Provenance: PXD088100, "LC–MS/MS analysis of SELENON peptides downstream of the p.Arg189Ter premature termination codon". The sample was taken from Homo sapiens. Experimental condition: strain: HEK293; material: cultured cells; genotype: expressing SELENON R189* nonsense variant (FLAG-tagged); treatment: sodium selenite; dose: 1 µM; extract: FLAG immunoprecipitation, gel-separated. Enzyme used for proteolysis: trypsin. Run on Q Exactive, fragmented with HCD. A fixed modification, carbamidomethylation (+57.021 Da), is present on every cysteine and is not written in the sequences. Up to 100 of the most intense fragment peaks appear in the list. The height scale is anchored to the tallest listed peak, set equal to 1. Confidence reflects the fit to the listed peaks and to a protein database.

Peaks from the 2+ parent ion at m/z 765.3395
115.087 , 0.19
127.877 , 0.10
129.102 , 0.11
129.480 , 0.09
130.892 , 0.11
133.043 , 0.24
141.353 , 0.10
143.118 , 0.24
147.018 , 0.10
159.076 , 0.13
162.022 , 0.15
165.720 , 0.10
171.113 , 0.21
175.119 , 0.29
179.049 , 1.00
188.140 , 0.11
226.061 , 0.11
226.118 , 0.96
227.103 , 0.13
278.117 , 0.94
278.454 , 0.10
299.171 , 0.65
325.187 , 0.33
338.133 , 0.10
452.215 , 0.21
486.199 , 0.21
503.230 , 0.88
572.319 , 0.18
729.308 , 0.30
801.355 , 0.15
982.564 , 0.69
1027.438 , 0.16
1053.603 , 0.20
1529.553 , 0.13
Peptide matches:
#1 GLQVGGCEPEPQVC | 90%
PTMs: only the fixed ones; Elemental formula: C62H100N18O23S2; Calculated mass: 1528.6650 Da; Backbone bonds with an ion: 6 of 13; Organism: Homo sapiens; Order taken from the database: G1-L2, V4-E8, P9-E10, P11-Q12
Explained peaks: {"179.049": "y1", "278.117": "y2", "503.230": "y4", "171.113": "b2", "299.171": "b3", "801.355": "b8", "486.199": "y4-NH3", "143.118": "a2", "226.118": "internal PQ", "227.103": "internal EP", "325.187": "internal PQV", "452.215": "internal PEPQ", "133.043": "imm. C(cam)"}